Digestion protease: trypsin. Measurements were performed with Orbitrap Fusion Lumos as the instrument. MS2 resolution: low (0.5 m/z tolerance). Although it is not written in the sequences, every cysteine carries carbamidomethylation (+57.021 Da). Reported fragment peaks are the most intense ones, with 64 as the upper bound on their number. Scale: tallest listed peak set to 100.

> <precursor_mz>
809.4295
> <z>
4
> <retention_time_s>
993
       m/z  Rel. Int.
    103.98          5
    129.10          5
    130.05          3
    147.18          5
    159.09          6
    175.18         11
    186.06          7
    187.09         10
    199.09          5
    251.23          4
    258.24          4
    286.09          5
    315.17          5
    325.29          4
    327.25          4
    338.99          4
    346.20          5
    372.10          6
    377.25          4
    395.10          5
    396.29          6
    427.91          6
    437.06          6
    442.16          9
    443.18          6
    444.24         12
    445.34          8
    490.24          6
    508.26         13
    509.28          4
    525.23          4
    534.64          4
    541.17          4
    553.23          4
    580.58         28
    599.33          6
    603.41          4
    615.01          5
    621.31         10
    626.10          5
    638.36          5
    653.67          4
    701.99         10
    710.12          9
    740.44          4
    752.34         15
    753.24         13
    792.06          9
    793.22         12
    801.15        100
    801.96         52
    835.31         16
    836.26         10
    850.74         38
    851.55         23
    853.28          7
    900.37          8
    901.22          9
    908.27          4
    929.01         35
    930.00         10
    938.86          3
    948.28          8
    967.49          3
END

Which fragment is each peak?
mz,ion
175.18,y1 +R
444.24,y3 +IR
580.58,y10++
701.99,y12++ +QD
801.15,y14++ +PT
850.74,y15++ +V
900.37,y16++ +V
395.10,b3 +EQH
508.26,b4 +L
621.31,b5 +L
752.34,b6 +M
599.33,y5-NH3
792.06,y14-H2O++
490.24,b4-H2O
835.31,b7-H2O
103.98,immonium M
509.28,b4 M+1
836.26,b7-H2O M+1

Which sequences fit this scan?
EQHLLMTLVGEQGVVPTQDVLSMLGDIRR
Reliability: 99%

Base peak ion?
m/z 801.15, ion y14++, the last 14 residues (PTQDVLSMLGDIRR), charge 2+.

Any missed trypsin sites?
The missed-cleavage count is 1, with no cut after R28.

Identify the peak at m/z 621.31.
m/z: 621.31 | Ion: b5 | Description: the first 5 residues (EQHLL), charge 1+